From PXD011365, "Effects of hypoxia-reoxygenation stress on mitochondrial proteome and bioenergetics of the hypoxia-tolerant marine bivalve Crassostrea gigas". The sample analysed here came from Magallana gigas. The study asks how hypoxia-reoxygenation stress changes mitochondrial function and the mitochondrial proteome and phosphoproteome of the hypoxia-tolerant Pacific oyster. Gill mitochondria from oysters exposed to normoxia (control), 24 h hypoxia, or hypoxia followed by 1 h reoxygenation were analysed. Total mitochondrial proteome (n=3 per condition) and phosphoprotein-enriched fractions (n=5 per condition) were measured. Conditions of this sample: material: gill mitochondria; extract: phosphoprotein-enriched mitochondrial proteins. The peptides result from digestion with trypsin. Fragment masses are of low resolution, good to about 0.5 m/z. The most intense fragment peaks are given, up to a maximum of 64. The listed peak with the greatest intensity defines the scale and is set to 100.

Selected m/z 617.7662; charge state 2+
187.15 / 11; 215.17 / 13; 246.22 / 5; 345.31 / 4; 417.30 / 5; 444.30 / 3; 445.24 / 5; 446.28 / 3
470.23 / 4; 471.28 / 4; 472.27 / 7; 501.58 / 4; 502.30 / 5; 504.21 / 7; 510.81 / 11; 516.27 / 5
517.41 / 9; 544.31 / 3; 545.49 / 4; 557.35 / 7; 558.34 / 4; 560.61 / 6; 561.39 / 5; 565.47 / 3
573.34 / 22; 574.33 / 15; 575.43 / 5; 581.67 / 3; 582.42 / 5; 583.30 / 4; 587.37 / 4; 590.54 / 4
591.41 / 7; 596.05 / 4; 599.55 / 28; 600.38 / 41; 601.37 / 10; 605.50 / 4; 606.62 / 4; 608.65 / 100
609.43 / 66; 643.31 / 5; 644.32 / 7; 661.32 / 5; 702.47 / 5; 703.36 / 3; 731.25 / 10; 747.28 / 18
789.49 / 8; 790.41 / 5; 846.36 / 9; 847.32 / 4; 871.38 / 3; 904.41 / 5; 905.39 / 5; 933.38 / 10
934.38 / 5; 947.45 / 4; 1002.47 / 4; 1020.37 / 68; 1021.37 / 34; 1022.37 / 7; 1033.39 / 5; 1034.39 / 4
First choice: TLSSDSSSC(+57.02)YK
Estimated confidence: 0.99
Molecular formula: C49H79N13O22S
Calculated mass: 1233.5183 Da
Precursor error: -0.4 ppm
Explained intensity: 50%
Cleavages seen: 7 of 10
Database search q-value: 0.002
Observed mass: 1233.518 Da
Peak annotations: 187.15 a2; 215.17 b2; 470.23 y3; 504.21 b5; 510.81 y9²⁺; 557.35 y4; 573.34 b6-H2O; 591.41 b6; 608.65 prec-H2O²⁺; 644.32 y5; 731.25 y6; 747.28 b8-H2O; 846.36 y7; 847.32 y7+i; 933.38 y8; 934.38 y8+i; 1002.47 y9-H2O; 1020.37 y9; 1021.37 y9+i